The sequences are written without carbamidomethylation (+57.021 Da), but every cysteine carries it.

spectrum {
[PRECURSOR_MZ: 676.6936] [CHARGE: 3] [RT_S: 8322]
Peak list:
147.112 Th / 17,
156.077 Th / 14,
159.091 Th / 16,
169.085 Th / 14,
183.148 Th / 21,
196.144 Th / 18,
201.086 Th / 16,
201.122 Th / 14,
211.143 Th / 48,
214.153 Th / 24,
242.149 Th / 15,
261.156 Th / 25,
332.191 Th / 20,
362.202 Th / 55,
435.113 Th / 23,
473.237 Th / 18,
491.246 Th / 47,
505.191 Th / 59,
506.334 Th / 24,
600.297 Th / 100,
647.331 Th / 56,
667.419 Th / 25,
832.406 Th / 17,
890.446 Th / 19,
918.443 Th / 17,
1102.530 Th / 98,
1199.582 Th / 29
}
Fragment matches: 147.11 -> y1, 261.16 -> y2, 332.19 -> y3, 918.44 -> y8, 1102.53 -> y10, 1199.58 -> y11, 600.30 -> y11²⁺
Best hit: ASPLVTLFPPSSEELQANK
Conf.: 90%
Modifications: none
Elemental formula: C91H146N22O30
Bond coverage: 6 of 18
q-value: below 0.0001

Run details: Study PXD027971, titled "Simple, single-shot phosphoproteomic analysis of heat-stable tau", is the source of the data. Species listed for the study: Macaca mulatta and Rattus norvegicus. Sample conditions: material: dorsolateral prefrontal cortex; time: 7 years of age; age group: young; extract: heat-stable fraction, total lysate (unenriched). Peptides were produced with trypsin as the protease. Analysis was carried out on Q Exactive.